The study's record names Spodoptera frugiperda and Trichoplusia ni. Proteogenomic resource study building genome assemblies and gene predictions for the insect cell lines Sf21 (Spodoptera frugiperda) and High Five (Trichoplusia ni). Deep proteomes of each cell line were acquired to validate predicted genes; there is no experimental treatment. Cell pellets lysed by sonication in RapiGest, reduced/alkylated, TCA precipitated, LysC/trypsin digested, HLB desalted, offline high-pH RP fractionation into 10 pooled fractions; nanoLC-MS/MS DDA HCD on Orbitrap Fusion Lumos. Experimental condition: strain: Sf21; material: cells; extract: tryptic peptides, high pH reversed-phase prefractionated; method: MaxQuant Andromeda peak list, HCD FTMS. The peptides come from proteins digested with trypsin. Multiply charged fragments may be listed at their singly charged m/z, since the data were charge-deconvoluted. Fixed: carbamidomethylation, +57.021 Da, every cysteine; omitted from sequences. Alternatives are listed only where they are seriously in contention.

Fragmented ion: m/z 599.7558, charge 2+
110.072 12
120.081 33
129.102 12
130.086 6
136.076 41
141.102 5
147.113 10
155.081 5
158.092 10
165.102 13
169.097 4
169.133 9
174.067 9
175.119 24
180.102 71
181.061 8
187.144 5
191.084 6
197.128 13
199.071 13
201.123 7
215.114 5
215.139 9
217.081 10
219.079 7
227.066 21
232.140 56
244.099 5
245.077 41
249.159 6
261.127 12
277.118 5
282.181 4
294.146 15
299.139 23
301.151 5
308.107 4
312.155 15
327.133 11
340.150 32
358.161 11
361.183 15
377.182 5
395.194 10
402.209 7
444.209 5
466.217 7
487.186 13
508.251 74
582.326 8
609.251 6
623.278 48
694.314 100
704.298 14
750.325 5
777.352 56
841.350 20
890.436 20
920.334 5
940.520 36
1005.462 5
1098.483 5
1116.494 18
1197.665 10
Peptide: EDLM(+15.99)ADFEGR - near certain, 99%
Matched intensity: 56%
Backbone bonds with an ion: 8 of 9
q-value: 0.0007
Protein's organism: Spodoptera frugiperda
Residues the ladder does not order: E1-D2
Ions assigned:
m/z 120.081: immonium F
m/z 158.092: y1-NH3
m/z 175.119: y1
m/z 191.084: M(+15.99)A-CO internal
m/z 215.114: y2-NH3
m/z 217.081: a2
m/z 219.079: M(+15.99)A internal
m/z 227.066: b2-H2O
m/z 232.140: y2
m/z 245.077: b2
m/z 261.127: LM(+15.99) internal
m/z 277.118: FE internal
m/z 340.150: b3-H2O
m/z 358.161: b3
m/z 361.183: y3
m/z 487.186: b4-H2O
m/z 508.251: y4
m/z 623.278: y5
m/z 694.314: y6
m/z 777.352: y7-CH4SO
m/z 841.350: y7
m/z 890.436: y8-CH4SO
m/z 1005.462: y9-CH4SO